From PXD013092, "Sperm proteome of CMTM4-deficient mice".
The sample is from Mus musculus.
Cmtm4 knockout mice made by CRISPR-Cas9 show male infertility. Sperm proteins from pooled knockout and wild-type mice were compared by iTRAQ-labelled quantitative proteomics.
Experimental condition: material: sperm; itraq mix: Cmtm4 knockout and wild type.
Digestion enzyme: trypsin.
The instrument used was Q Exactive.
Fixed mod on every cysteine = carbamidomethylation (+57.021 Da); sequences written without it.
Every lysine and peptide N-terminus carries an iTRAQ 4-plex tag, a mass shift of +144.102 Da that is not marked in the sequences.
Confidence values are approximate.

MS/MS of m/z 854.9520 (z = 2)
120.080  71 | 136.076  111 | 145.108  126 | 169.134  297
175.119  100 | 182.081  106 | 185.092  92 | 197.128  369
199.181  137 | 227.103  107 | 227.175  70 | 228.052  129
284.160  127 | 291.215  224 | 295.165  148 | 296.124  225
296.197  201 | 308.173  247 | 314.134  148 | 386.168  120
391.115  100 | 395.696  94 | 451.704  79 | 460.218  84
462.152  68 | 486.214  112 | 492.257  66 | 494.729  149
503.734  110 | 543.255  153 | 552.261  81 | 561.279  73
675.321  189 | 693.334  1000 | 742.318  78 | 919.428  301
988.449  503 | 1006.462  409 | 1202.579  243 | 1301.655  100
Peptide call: YPSSNPESPVVILY
Confidence in the match: 0.99
Modified residues: only the fixed ones | Monoisotopic mass: 1707.8841 Da | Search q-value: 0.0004 | From protein: UDP-glucose:glycoprotein glucosyltransferase 1 (Uggt1, Q6P5E4) | Organism: Mus musculus | Neutral mass: 1707.889 Da | Termini: one end was not made by the enzyme | Residues whose order the peaks leave open: P2-S3, S4-N5, P6-E7, P9-V10
Peak assignments:
136.076 immonium Y
145.108 intact tag
169.134 PV-CO internal
182.081 y(1)
185.092 PS internal
197.128 PV internal
199.181 IL-CO internal
227.103 PE internal
227.175 IL internal
284.160 SPV internal
295.165 y(2)
296.124 PES-H2O internal
296.197 PVV internal
308.173 b(1)
314.134 PES internal
386.168 PSSN internal
492.257 b(3)
561.279 b(4)-H2O
675.321 b(5)-H2O
693.334 b(5)
919.428 b(7)
988.449 b(8)-H2O
1006.462 b(8)
1202.579 b(10)
1301.655 b(11)